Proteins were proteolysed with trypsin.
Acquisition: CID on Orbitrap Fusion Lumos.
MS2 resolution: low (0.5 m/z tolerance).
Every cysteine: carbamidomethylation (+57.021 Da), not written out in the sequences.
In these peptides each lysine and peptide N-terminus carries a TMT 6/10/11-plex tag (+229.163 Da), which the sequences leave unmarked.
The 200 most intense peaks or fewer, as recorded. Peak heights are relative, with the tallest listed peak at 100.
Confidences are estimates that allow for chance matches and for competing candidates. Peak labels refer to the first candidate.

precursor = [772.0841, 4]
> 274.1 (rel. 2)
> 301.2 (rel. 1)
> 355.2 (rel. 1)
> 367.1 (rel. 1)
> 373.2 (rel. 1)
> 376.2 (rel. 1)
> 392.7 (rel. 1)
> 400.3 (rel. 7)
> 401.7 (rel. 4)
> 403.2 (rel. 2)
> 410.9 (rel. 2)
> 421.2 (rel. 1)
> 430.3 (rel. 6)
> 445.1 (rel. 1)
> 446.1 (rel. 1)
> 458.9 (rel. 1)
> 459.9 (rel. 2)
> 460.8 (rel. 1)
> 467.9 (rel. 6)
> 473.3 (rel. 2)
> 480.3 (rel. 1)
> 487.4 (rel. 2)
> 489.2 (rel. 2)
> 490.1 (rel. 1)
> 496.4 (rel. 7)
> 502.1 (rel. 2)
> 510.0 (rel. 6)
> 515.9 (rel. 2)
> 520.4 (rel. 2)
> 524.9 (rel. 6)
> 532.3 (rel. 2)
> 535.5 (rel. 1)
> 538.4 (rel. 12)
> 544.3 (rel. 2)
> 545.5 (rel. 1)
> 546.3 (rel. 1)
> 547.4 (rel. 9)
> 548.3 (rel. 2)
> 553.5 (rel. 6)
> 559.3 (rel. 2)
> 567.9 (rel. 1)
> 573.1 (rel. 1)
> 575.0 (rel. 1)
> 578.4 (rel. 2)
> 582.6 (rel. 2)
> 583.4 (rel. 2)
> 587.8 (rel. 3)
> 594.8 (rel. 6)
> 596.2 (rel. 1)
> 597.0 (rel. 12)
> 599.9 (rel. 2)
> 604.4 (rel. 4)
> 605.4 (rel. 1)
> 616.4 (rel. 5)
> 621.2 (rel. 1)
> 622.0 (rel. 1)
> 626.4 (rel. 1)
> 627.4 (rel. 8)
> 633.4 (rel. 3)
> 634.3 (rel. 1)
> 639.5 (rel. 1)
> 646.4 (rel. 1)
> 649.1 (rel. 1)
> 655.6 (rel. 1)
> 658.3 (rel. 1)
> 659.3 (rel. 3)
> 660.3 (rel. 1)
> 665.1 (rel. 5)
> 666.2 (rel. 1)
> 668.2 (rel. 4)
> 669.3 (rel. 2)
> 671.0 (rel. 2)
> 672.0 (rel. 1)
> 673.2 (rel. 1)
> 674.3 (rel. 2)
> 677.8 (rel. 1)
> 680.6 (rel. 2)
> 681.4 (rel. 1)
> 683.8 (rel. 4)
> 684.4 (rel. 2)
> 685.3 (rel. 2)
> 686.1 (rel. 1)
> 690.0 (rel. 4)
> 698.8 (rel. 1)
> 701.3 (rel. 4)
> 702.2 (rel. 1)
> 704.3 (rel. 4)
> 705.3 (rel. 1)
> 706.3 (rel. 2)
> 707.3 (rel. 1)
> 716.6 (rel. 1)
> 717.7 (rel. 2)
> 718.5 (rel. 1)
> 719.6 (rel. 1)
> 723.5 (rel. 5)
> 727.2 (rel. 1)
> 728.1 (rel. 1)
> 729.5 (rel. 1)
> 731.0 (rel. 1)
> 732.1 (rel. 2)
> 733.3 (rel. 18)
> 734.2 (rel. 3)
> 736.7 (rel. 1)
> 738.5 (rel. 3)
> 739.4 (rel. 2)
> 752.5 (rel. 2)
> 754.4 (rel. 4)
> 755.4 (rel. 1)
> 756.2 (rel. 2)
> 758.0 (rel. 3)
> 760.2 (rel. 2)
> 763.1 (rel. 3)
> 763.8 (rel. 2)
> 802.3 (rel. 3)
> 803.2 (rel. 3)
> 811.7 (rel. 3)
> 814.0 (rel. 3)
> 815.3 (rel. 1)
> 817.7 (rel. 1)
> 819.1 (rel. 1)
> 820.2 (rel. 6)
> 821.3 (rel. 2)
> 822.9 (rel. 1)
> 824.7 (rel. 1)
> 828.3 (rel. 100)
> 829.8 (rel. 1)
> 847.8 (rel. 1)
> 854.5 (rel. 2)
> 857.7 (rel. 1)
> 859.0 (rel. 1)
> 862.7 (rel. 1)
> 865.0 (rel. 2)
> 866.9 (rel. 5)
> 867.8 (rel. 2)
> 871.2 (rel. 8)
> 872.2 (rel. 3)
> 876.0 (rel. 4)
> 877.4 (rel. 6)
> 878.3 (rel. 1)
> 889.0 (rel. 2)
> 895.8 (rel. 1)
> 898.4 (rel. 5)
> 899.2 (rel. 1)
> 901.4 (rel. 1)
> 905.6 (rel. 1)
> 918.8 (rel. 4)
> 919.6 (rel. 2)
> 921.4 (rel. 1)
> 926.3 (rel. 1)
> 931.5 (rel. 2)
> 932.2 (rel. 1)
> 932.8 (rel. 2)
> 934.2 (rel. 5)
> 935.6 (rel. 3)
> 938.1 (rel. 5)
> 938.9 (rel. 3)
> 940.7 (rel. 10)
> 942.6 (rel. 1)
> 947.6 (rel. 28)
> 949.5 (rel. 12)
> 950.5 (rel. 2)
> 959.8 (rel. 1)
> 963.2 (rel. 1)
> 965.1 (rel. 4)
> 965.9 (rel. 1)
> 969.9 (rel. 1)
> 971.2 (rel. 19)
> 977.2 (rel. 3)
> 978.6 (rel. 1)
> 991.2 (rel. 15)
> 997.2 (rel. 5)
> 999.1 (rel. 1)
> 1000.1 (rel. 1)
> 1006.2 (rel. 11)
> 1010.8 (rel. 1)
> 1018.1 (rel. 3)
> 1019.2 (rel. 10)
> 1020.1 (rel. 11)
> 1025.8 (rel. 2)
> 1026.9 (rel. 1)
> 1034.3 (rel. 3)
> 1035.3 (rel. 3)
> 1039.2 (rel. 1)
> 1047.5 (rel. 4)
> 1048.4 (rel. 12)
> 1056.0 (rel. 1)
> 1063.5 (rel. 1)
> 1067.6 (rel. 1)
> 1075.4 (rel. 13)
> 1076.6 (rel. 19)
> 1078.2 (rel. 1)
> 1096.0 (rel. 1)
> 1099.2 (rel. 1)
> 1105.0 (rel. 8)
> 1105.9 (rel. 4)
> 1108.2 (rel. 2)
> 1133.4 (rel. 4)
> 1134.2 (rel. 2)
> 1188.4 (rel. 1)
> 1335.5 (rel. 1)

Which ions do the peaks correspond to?
274.1 y2
400.3 b2
403.2 y3
532.3 y4
538.4 y9++
547.4 b3
548.3 b3 M+1
604.4 b4
605.4 b4 M+1
733.3 b5
734.2 b5 M+1
811.7 b16++
871.2 y7
872.2 y7 M+1
877.4 b7
878.3 b7 M+1
898.4 y16-H3PO4++
918.8 y15++
947.6 y16++
949.5 b18++
991.2 y17++
1006.2 b19++
1019.2 y18++
1048.4 b10
1075.4 y9
1076.6 y20++
1105.0 y21++
1133.4 y22++

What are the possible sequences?
AVFGESGGGGGSGEDEQFLGFGS[Phospho]DEEVR - very strong

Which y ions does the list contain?
y2, y3, y4, y7, y9, y15, y16, y17, y18, y20, y21 and y22.

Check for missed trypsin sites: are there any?
No site was missed.

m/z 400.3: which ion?
The peak at m/z 400.3 is b2: the first 2 residues (AV), charge 1+.

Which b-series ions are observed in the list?
b2, b3, b4, b5, b7, b10, b16, b18 and b19.